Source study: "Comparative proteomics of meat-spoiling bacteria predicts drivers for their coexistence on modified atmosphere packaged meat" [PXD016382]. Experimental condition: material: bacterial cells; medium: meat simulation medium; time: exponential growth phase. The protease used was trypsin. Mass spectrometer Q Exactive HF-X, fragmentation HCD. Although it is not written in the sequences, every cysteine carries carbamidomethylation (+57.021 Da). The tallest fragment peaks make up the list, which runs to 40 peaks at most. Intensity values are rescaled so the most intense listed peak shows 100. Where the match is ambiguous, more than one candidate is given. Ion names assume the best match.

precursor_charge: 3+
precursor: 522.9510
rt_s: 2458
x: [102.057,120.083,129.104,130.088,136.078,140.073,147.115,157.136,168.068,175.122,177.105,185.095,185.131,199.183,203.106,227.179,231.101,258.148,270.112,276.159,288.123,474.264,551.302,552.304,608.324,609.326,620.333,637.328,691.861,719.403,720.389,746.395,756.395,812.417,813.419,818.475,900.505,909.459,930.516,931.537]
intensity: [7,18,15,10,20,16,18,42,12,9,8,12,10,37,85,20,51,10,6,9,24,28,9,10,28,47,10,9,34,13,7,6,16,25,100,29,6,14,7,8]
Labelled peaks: 147.115 (y1+ +K) | 276.159 (y2+ +E) | 474.264 (y4+ +PT) | 637.328 (y5+ +Y) | 691.861 (y11++) | 185.131 (b2+ +AL) | 930.516 (b8+) | 129.104 (y1-H2O+) | 130.088 (y1-NH3+) | 258.148 (y2-H2O+) | 157.136 (a2+) | 102.057 (E immonium) | 136.078 (Y immonium)
Ranking: {"ALTDRYPLYPTEK": "90%"}
Mods: none; Chemical formula: C72H111N17O22; Calculated monoisotopic mass: 1565.8090 Da; Mass error: +14.2 ppm; Matched intensity: 26%; Cleavages seen: 5 of 12; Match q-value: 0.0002; Protein: Serine hydroxymethyltransferase (glyA, A0AAW8R6U3); Neutral mass: 1565.831 Da